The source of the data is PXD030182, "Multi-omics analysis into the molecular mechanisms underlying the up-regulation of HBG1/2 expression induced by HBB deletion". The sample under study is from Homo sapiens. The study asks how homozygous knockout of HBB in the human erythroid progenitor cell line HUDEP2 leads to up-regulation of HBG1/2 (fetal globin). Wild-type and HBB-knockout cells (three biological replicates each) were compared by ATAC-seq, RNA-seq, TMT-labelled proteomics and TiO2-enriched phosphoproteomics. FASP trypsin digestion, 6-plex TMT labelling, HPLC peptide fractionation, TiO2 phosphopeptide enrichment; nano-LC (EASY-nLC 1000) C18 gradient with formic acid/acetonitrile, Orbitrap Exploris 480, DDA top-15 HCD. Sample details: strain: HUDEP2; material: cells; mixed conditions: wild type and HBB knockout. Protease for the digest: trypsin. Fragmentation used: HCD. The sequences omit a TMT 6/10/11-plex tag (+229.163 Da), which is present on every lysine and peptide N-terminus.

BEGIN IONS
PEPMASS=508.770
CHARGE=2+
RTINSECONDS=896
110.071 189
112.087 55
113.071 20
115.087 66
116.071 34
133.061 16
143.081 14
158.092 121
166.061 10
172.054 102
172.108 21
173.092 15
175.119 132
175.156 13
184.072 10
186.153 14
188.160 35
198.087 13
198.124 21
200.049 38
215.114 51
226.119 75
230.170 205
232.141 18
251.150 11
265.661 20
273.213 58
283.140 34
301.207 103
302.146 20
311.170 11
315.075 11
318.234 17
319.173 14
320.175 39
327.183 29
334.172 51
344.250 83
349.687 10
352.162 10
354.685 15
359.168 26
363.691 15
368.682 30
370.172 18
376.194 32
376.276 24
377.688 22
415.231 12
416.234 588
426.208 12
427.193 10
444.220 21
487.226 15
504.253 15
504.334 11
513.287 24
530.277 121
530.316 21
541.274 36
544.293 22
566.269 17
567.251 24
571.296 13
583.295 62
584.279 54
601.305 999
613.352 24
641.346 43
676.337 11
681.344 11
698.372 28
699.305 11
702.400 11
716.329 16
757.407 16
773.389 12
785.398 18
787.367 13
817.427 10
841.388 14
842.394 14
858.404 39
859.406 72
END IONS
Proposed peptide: ADPQGSGR [99%]
Protein match: Glutamyl-tRNA(Gln) amidotransferase subunit C, mitochondrial (GATC, O43716)
Organism: Homo sapiens
Stretches of unproven order: none
Marked peaks:
175.119	y(1)
232.141	y(2)
319.173	y(3)
376.194	y(4)
504.253	y(5)
601.305	y(6)
716.329	y(7)
301.207	b(1)
416.234	b(2)
513.287	b(3)
641.346	b(4)
698.372	b(5)
785.398	b(6)
158.092	y(1)-NH3
215.114	y(2)-NH3
302.146	y(3)-NH3
359.168	y(4)-NH3
487.226	y(5)-NH3
583.295	y(6)-H2O
584.279	y(6)-NH3
699.305	y(7)-NH3
681.344	b(5)-NH3
273.213	a(1)
613.352	a(4)
757.407	a(6)
198.124	int. PQ-CO
226.119	int. PQ
283.140	int. PQG
370.172	int. PQGS
427.193	int. PQGSG
112.087	immonium R-NH3
230.170	cleaved tag